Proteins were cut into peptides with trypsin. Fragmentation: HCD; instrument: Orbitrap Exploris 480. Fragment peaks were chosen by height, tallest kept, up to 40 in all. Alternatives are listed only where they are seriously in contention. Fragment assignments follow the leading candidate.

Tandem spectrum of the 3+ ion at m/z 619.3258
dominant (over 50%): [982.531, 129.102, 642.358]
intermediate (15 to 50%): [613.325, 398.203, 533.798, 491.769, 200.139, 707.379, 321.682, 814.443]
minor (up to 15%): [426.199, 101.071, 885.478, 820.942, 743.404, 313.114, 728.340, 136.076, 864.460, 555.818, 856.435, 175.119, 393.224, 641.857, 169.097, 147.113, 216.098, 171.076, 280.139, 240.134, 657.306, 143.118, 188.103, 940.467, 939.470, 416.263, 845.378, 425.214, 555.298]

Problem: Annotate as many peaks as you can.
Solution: y_1 +R (175.119), y_3 +IQ (416.263), y_5 +PE (642.358), y_5(2+) (321.682), y_6 +T (743.404), y_7 +A (814.443), y_8 +A (885.478), y_9 +P (982.531), y_9(2+) (491.769), y_10(2+) +K (555.818), y_12(2+) +TA (641.857), y_13(2+) +M (707.379), y_16(2+) +GGI (820.942), y_17(2+) +S (864.460), b_2 +QS (216.098), b_4-NH3 (313.114), b_5-H2O (425.214), b_5-NH3 (426.199), b_7-H2O (657.306), b_8-H2O (728.340), b_9-H2O (856.435), a_1 (101.071), a_2 (188.103), prec-H2O(3+) (613.325), internal PA (169.097), internal AK (200.139), internal PAA (240.134)

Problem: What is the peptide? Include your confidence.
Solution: QSGGIMTAKPAATPEIQR
Confidence: 0.99

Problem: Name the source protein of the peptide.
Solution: Dihydrolipoamide acetyltransferase component of pyruvate dehydrogenase complex (DWX27_10925, A0AAQ0RRT4, Bacteroides intestinalis), residues 170 to 187.

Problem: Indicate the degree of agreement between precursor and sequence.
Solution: With a calculated m/z of 619.3280, the error comes to -3.6 ppm.

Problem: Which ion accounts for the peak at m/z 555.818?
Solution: The identity of the m/z 555.818 peak is y_10(2+): the last 10 residues (KPAATPEIQR), charge 2+.